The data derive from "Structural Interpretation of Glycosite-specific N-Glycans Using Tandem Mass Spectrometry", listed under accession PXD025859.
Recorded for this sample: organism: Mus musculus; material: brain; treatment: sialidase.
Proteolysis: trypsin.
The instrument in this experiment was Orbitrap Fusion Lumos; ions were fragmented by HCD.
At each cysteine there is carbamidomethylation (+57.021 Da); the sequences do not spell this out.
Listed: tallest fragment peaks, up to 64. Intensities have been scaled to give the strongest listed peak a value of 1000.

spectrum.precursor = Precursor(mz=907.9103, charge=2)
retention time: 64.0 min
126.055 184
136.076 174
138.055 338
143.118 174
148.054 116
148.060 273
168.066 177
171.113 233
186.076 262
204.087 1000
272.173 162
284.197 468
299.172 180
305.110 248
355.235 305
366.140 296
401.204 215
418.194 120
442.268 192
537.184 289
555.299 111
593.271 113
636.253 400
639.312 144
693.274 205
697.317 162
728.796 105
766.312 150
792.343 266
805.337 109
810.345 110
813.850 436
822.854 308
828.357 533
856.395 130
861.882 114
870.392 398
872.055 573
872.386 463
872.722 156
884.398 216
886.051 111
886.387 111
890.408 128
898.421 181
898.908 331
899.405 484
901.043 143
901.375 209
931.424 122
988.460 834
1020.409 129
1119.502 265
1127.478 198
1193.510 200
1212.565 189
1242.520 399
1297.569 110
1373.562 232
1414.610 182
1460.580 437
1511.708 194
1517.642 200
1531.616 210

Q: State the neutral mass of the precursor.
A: 1813.806 Da, calculated as (m/z − 1.00728) × 2.

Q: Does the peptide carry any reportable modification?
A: No reportable modification.

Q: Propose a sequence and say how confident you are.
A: AVLASMDNENMHTPDIG, confident

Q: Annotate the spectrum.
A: 143.118 [a2], 171.113 [b2], 284.197 [b3], 355.235 [b4], 401.204 [y4], 442.268 [b5], 555.299 [b6-H2O], 639.312 [y6], 766.312 [y14(2+)], 805.337 [b15-NH3(2+)], 813.850 [b15(2+)], 822.854 [y15(2+)], 861.882 [b16-NH3(2+)], 870.392 [b16(2+)], 872.386 [y16(2+)], 884.398 [y8], 898.908 [p-H2O(2+)], 899.405 [p-H2O(2+)+i], 931.424 [b9], 1127.478 [y10], 1242.520 [y11], 1373.562 [y12], 1414.610 [b13], 1460.580 [y13], 1531.616 [y14]

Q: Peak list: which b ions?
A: b2, b3, b4, b5, b9, b13, b15 and b16.

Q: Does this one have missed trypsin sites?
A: There are none.

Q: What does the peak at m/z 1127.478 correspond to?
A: The signal at m/z 1127.478 corresponds to y10, namely the last 10 residues (NENMHTPDIG), charge 1+.

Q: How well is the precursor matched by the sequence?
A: theoretical_mz=907.9060; error=+4.7 ppm.